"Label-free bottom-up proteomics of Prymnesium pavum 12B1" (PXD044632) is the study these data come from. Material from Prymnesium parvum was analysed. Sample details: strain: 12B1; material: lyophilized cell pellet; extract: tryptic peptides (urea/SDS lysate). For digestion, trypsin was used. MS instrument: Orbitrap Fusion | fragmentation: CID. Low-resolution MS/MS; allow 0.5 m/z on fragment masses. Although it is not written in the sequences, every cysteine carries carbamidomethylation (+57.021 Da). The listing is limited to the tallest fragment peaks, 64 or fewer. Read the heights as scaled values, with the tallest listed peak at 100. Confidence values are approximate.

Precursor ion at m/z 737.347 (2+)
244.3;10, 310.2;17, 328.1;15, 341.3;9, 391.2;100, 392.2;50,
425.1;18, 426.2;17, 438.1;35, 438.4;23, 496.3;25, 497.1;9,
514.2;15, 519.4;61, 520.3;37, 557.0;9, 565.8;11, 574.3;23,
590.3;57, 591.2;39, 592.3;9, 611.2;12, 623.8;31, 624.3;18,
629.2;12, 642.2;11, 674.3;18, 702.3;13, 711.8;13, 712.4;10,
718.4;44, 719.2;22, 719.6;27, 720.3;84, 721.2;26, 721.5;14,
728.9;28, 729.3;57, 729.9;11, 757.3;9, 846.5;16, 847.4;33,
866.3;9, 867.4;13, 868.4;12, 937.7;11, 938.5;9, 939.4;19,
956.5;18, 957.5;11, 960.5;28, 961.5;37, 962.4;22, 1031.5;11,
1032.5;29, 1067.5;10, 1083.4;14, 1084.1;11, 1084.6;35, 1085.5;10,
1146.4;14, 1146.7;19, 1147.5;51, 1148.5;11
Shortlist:
- EVVDANQQAQSER, 99%
Modified residues: none
Calculated mass: 1472.6855 Da
Bonds covered: 9 of 12
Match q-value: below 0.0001
From protein: Uncharacterized protein (AB1Y20_007492, A0AB34IVK8)
Organism: Prymnesium parvum
Fragment matches:
244.3;10 ?, 310.2;17 b3-H2O, 328.1;15 b3, 341.3;9 ?, 391.2;100 y3, 392.2;50 ?,
425.1;18 ?, 426.2;17 ?, 438.1;35 ?, 438.4;23 ?, 496.3;25 b5-H2O, 497.1;9 b5-H2O isotope,
514.2;15 b5, 519.4;61 y4, 520.3;37 ?, 557.0;9 ?, 565.8;11 ?, 574.3;23 ?,
590.3;57 y5, 591.2;39 ?, 592.3;9 ?, 611.2;12 ?, 623.8;31 y11++, 624.3;18 ?,
629.2;12 ?, 642.2;11 ?, 674.3;18 ?, 702.3;13 ?, 711.8;13 ?, 712.4;10 ?,
718.4;44 y6, 719.2;22 y6 isotope, 719.6;27 ?, 720.3;84 ?, 721.2;26 ?, 721.5;14 ?,
728.9;28 ?, 729.3;57 precursor-NH3++, 729.9;11 ?, 757.3;9 ?, 846.5;16 y7, 847.4;33 ?,
866.3;9 ?, 867.4;13 b8-NH3, 868.4;12 ?, 937.7;11 ?, 938.5;9 ?, 939.4;19 ?,
956.5;18 ?, 957.5;11 ?, 960.5;28 y8, 961.5;37 ?, 962.4;22 ?, 1031.5;11 y9,
1032.5;29 ?, 1067.5;10 ?, 1083.4;14 ?, 1084.1;11 ?, 1084.6;35 ?, 1085.5;10 ?,
1146.4;14 y10, 1146.7;19 ?, 1147.5;51 ?, 1148.5;11 ?